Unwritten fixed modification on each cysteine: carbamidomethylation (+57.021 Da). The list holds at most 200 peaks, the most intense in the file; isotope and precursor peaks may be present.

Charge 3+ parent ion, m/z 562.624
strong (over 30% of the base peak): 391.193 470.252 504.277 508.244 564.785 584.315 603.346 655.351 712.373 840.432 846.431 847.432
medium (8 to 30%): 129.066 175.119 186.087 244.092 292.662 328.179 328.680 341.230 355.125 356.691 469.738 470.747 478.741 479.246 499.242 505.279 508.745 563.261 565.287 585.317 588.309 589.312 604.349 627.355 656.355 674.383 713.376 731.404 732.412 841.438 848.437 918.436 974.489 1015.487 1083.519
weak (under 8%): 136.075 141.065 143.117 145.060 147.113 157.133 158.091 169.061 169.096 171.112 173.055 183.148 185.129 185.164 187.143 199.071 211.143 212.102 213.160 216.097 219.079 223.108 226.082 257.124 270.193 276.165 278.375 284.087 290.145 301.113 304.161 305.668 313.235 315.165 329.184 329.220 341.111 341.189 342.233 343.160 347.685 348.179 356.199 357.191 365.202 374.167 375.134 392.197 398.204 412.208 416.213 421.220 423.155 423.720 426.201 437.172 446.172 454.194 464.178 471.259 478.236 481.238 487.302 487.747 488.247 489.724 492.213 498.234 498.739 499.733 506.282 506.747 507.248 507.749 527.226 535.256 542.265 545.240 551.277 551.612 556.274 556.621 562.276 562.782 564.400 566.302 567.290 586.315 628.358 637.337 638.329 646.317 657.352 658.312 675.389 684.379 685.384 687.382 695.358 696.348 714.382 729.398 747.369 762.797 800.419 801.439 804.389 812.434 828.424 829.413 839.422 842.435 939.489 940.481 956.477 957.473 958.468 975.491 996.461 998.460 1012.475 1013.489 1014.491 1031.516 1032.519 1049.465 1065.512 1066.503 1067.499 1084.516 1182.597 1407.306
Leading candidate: RIAENAGQN[+0.9840]GAVISER
Assignment confidence: confident, 99%
PTMs: deamidation on N9 | Theoretical neutral mass: 1684.8493 Da | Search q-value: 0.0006 | Taxon: Synechocystis sp. | Residues the ladder does not order: R1-I2, E4-N5
What each peak is: 175.119 y1, 304.161 y2, 391.193 y3, 504.277 y4, 603.346 y5, 674.383 y6, 731.404 y7, 846.431 y8, 423.720 y8^2, 974.489 y9, 487.747 y9^2, 1031.516 y10, 270.193 b2, 341.230 b3, 584.315 b5, 292.662 b5^2, 655.351 b6, 328.179 b6^2, 712.373 b7, 356.691 b7^2, 840.432 b8, 478.236 b9^2, 1012.475 b10, 506.747 b10^2, 1083.519 b11, 542.265 b11^2, 158.091 y1-NH3, 374.167 y3-NH3, 828.424 y8-H2O, 956.477 y9-H2O, 478.741 y9-H2O^2, 566.302 b5-H2O, 567.290 b5-NH3, 637.337 b6-H2O, 638.329 b6-NH3, 347.685 b7-H2O^2, 348.179 b7-NH3^2, 412.208 b8-NH3^2, 498.234 b10-NH3^2, 1065.512 b11-H2O, 747.369 b15-H2O^2, 313.235 a3, 627.355 a6, 684.379 a7, 812.434 a8, 556.621 precursor-H2O^3, 129.066 internal AG, 143.117 internal AV-CO, 145.060 internal N[+0.9840]G-CO, 157.133 internal IA-CO, 171.112 internal AV, 173.055 internal N[+0.9840]G, 185.129 internal IA, 185.164 internal VI-CO, 186.087 internal NA, 213.160 internal VI, 216.097 internal EN-CO, 226.082 internal EN-H2O, 244.092 internal EN, 257.124 internal AGQ, 301.113 internal GQN[+0.9840], 343.160 internal N[+0.9840]GAV, 328.680 b6^2 isotope, 329.184 b6^2 2nd isotope, 342.233 b3 isotope, 357.191 b7^2 isotope, 392.197 y3 isotope, 479.246 y9-H2O^2 isotope, 488.247 y9^2 isotope, 498.739 b10-NH3^2 isotope, 505.279 y4 isotope, 506.282 y4 2nd isotope, 507.248 b10^2 isotope, 585.317 b5 isotope, 586.315 b5 2nd isotope, 604.349 y5 isotope, 628.358 a6 isotope, 656.355 b6 isotope, 675.389 y6 isotope, 685.384 a7 isotope, 713.376 b7 isotope, 714.382 b7 2nd isotope, 732.412 y7 isotope, 841.438 b8 isotope, 842.435 b8 2nd isotope, 847.432 y8 isotope, 848.437 y8 2nd isotope, 975.491 y9 isotope, 1032.519 y10 isotope, 1084.516 b11 isotope

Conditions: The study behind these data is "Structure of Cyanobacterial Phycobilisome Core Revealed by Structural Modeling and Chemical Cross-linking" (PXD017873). Species sampled: Synechocystis sp. PCC 6803 substr. GT-S. Sample conditions: treatment: BS3 chemical cross-linking. The peptides come from proteins digested with trypsin. Instrument used: Q Exactive HF.